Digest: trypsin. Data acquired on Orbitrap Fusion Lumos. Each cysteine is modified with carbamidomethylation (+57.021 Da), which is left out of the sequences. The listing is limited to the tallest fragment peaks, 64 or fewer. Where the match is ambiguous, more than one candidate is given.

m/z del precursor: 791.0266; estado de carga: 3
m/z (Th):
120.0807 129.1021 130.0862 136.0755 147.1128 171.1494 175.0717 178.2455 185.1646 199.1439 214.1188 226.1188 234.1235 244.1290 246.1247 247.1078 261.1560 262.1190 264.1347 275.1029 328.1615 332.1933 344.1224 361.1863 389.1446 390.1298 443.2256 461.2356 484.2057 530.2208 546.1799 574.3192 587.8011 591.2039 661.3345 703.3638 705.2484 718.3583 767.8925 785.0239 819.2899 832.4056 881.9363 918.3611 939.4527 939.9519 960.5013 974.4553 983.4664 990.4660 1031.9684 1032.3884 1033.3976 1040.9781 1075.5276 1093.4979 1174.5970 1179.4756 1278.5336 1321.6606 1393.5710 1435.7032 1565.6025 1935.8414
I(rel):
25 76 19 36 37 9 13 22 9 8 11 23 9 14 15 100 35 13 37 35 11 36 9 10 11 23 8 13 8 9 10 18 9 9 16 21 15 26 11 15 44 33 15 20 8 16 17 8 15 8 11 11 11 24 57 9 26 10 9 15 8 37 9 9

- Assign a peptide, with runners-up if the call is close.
  QYDSDNNVNFVDKEELEANK
P(correct): 99%

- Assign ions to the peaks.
  y(1)-H2O 129.10
y(9) 1075.53
b(7)-H2O 819.29
y(12) 1435.70
a(2) 264.13
y(1) 147.11
y(3) 332.19
imm Y 136.08
b(2)-NH3 275.10
y(2) 261.16
y(7) 832.41
y(12)(2+) 718.36
y(10) 1174.60
imm F 120.08
b(3)-NH3 390.13
y(6) 703.36
b(8)-H2O 918.36
y(1)-NH3 130.09
y(5) 574.32
y(8) 960.50
y(11)(2+) 661.33
y(16)(2+)+i 939.95
parent-H2O(3+) 785.02
b(6)-H2O 705.25
y(11) 1321.66
y(15)(2+) 881.94
y(2)-NH3 244.13
y(4) 461.24
internal-NF 262.12
b(3)-H2O 389.14
y(13)(2+) 767.89
internal-NV 214.12
y(18)-NH3(2+) 1031.97
internal-NNV 328.16
internal-VNF 361.19
b(10)-H2O 1179.48
b(11)-H2O 1278.53
internal-NF-CO 234.12
internal-DNN 344.12
y(10)(2+) 587.80
b(5)-H2O 591.20
y(17)-NH3(2+) 974.46
y(4)-H2O 443.23
y(16)(2+) 939.45
b(12)-H2O 1393.57

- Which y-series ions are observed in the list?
  y1, y2, y3, y4, y5, y6, y7, y8, y9, y10, y11, y12, y13, y15 and y16.

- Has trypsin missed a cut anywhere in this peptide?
  1 missed, following K13.

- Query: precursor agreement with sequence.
  The calculated value is m/z 791.0277, and the resulting error is -1.3 ppm.

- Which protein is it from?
  FtsK/SpoIIIE family cell division protein (PIOMA14_II_0668, A0A0T7APX3), residues 351 to 370; the same sequence is also encoded elsewhere (other genes: 13).